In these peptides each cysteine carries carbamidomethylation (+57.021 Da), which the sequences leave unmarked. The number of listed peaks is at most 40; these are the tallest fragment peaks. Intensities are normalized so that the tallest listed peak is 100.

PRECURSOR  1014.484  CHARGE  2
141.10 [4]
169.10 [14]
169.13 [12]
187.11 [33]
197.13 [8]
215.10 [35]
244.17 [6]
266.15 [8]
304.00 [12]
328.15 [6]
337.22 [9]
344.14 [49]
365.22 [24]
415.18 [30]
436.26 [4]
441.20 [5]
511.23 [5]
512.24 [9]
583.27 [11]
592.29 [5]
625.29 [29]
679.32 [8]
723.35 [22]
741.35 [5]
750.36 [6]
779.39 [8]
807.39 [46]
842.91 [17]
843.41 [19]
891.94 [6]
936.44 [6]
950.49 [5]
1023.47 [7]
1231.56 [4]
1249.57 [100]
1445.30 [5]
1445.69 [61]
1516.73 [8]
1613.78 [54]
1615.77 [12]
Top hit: DVEAPAPVPESWASSSSSPK (confident)
Modified residues: none
Calculated monoisotopic mass: 2026.9484 Da
Cleavages seen: 12 of 19
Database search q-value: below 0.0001
Organism: Bos taurus
Observed mass: 2026.953 Da
Stretches of unproven order: D1-V2, P7-V8, P9-E10, P19-K20
Ion assignments: 141.10 = internal AP-CO | 169.10 = internal AP | 169.13 = internal PV-CO | 187.11 = a2 | 197.13 = internal PV | 215.10 = b2 | 244.17 = y2 | 266.15 = internal PAP | 344.14 = b3 | 365.22 = internal PAPV | 415.18 = b4 | 512.24 = b5 | 583.27 = b6 | 592.29 = y6 | 625.29 = y12++ | 679.32 = y7 | 723.35 = y14++ | 750.36 = y8 | 779.39 = b8 | 807.39 = y16++ | 842.91 = y17++ | 843.41 = y17++ iso1 | 936.44 = y9 | 1023.47 = y10 | 1231.56 = y12-H2O | 1249.57 = y12 | 1445.69 = y14 | 1516.73 = y15 | 1613.78 = y16

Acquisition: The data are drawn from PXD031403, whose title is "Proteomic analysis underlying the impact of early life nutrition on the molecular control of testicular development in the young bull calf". The biological source of the sample is Bos taurus. Holstein bull calves were fed a high or moderate plane of nutrition for the first 12 weeks of life. Testes parenchyma proteomes were compared to see how early life nutrition affects testicular development. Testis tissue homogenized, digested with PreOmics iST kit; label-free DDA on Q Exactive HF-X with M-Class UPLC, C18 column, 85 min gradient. Conditions of this sample: material: testes parenchyma. Digestion of the proteins employed trypsin. Precursors were fragmented using HCD.